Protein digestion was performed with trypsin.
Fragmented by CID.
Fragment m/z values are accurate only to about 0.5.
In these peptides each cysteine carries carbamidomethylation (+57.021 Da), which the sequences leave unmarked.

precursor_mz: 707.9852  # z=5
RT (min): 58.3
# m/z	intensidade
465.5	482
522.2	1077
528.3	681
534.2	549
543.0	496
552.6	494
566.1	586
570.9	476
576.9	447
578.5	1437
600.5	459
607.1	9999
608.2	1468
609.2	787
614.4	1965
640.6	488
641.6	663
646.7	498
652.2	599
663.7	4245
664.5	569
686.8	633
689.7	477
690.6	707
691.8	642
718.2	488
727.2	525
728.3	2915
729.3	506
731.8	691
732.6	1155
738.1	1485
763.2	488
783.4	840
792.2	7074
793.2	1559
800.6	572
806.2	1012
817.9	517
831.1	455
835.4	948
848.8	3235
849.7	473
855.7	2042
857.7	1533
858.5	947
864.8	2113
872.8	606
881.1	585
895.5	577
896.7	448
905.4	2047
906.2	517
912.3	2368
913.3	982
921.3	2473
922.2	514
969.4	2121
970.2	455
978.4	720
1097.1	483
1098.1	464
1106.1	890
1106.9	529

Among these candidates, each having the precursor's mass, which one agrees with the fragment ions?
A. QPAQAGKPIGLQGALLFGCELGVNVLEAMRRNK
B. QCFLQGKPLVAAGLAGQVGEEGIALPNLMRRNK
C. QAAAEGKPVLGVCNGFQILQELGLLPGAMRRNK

Option C, QAAAEGKPVLGVCNGFQILQELGLLPGAMRRNK. Number of matched b and y ions: 1 for A, 9 for B and 22 for C.

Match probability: 99%
Ions assigned: b(6) = 528.3, y(10)²⁺ = 578.5, y(11)²⁺ = 607.1, y(12)²⁺ = 663.7, y(13)²⁺ = 728.3, y(21)³⁺ = 806.2, b(9)-NH3 = 835.4, y(15)²⁺ = 848.8, b(17)²⁺ = 864.8, y(16)²⁺ = 905.4, b(18)²⁺ = 921.3, y(17)²⁺ = 969.4, b(21)²⁺ = 1106.1